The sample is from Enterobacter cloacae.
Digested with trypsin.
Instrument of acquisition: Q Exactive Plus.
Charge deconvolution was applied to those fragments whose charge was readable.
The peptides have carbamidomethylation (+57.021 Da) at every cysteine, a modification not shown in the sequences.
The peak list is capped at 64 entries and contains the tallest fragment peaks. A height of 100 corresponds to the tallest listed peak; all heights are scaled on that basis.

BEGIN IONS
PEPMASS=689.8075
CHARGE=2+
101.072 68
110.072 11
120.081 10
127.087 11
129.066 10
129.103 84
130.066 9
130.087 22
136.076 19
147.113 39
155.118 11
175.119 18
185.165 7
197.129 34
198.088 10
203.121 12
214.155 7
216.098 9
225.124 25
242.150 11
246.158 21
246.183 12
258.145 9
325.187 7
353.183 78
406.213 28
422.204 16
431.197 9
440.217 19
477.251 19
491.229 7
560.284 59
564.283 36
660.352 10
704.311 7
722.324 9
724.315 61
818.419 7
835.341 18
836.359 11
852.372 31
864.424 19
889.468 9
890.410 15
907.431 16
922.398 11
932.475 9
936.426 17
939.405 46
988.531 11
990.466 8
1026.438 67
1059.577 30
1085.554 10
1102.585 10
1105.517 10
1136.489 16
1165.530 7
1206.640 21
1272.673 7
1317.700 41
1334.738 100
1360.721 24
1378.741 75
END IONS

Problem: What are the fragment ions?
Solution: y1 +K (147.113) | y2 +V (246.183) | y3 +C (406.213) | y4 +A (477.251) | y5 +S (564.283) | y6 +C (724.315) | y7 +Q (852.372) | y8 +S (939.405) | y9 +S (1026.438) | b2 +[Gln->pyro-Glu]-QI (225.124) | b3 +Q (353.183) | b4 +S (440.217) | y1-H2O (129.103) | y1-NH3 (130.087) | y7-NH3 (835.341) | y10-H2O (1136.489) | b4-H2O (422.204) | a2 (197.129) | a3 (325.187) | Q immonium (101.072)

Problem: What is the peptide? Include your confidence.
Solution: {"[Gln->pyro-Glu]-QIQSSQCSACVK": "99%"}

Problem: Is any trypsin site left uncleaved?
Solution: There are none.

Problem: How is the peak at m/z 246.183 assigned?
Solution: That peak, m/z 246.183, is y2: the last 2 residues (VK), charge 1+.

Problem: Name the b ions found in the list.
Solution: b2, b3 and b4.

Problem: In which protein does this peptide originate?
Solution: Fumarate hydratase class I (HWQ14_17640, A0A7H8UI07), residues 537 to 548; it is shared, with other genes numbering 9.